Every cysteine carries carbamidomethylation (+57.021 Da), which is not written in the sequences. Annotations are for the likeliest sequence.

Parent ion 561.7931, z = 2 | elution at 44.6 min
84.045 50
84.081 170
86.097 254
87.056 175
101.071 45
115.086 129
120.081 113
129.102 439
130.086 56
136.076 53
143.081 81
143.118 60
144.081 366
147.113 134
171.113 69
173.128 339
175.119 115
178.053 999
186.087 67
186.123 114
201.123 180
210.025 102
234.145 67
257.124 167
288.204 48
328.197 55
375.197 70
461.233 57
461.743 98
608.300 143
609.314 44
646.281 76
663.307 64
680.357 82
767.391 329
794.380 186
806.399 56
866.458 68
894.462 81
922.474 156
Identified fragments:
y1 +K: 147.113
y2 +S: 234.145
y6: 680.357
y7 +S: 767.391
y8 +V: 866.458
b2 +AA: 143.081
b3 +N: 257.124
y1-H2O: 129.102
y1-NH3: 130.086
y7-H2O²⁺: 375.197
a2: 115.086
imm K-NH3: 84.081
imm L/I: 86.097
imm N: 87.056
imm F: 120.081
Rank 1: AANVSFADLSK
Confidence: 0.99
Precursor error: -0.0 ppm | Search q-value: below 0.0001 | Order not fixed by the main ion series: F6-L9

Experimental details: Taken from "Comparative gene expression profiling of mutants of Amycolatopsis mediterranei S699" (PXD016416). The biological material was derived from Amycolatopsis mediterranei S699. Proteome profiling compares wild type Amycolatopsis mediterranei S699 with the mutant DCO#34, which produces 24-desmethylrifamycin B, at 42 h and 96 h of growth to study how rifamycin and its analog are made. A strain that does not produce the analog serves as negative control. Sample details: material: cells. Digestion enzyme: trypsin. Note that the instrument was Q Exactive.